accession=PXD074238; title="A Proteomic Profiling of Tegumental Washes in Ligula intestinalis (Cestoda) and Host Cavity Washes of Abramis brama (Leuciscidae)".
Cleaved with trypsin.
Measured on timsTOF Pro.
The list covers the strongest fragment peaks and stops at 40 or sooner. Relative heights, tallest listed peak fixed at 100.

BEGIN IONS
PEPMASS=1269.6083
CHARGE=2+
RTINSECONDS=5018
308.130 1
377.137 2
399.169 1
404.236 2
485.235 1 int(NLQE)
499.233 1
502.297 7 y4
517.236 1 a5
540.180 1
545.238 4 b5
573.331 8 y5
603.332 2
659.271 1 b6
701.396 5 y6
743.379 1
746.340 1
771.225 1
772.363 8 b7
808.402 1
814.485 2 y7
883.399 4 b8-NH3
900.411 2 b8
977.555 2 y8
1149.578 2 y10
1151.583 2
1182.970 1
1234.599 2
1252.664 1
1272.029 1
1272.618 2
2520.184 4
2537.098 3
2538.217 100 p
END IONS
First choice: APNDFNLQEFNVGDYIQAVLDR 0.90
Theoretical neutral mass: 2537.2187 Da; Precursor mass error: -6.5 ppm; Backbone bonds with an ion: 10 of 21; Neutral mass: 2537.202 Da